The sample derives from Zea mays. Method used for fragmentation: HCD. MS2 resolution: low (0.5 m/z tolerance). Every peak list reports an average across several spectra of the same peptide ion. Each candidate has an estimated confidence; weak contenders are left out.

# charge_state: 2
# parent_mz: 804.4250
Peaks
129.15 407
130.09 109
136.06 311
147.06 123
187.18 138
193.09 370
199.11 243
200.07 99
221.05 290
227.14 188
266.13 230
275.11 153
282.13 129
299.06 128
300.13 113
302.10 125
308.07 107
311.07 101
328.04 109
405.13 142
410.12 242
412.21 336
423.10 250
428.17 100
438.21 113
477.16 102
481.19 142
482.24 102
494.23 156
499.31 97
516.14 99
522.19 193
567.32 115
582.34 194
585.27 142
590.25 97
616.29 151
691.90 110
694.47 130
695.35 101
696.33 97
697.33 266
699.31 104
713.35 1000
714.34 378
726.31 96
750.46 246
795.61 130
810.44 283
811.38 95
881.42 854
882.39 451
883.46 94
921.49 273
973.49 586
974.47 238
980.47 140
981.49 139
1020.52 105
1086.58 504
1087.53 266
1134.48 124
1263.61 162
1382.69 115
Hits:
- GYSDVLYLDAVHKK: 0.99
Mods: none; Chemical formula: C74H114N18O22; Calculated monoisotopic mass: 1606.8355 Da; Share of listed intensity explained: 41%; Residues whose order the peaks leave open: G1-Y2, A10-V11
Ions assigned: y1 at 147.06, y2 at 275.11, y3 at 412.21, y5 at 582.34, y6 at 697.33, y7 at 810.44, y8 at 973.49, y9 at 1086.58, y12++ at 694.47, b2 at 221.05, b3 at 308.07, b4 at 423.10, b5 at 522.19, y1-H2O at 129.15, b4-H2O at 405.13, a2 at 193.09, a5 or y4-NH3 at 494.23, precursor-H2O++ at 795.61, immonium Y at 136.06, y7 isotope at 811.38, y8 isotope at 974.47, y9 isotope at 1087.53